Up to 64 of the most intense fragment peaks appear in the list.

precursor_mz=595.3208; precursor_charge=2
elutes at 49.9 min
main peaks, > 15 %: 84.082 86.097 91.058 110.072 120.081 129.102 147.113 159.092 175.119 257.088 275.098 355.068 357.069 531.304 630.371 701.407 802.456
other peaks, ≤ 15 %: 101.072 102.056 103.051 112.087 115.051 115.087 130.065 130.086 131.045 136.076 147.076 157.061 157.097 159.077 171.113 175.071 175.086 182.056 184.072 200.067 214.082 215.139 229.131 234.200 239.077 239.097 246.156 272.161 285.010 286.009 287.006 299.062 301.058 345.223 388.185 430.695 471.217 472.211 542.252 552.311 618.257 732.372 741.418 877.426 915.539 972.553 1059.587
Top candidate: (+43.01)-SSGLTAVWVAR (confident, 99%)
Theoretical neutral mass: 1188.6251 Da | From protein: Coatomer subunit alpha (COPA, P53621) | Protein positions: 413-423 | Protein's organism: Homo sapiens | Observed mass: 1188.627 Da
Annotation:
ion	m/z
immonium L/I	86.10
a1	103.05
immonium R-NH3	112.09
b1	131.05
immonium W	159.09
int GL	171.11
y1	175.12
b2-H2O	200.07
int LT	215.14
y2-NH3	229.13
y2	246.16
b3-H2O	257.09
int GLT	272.16
b3	275.10
y3	345.22
b4	388.19
b5-H2O	471.22
y4	531.30
b6-H2O	542.25
y5	630.37
y6	701.41
y7	802.46
y8	915.54
y9	972.55
y10	1059.59

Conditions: Material from Homo sapiens was analysed. The digestion used trypsin. Fragment ions were generated by HCD.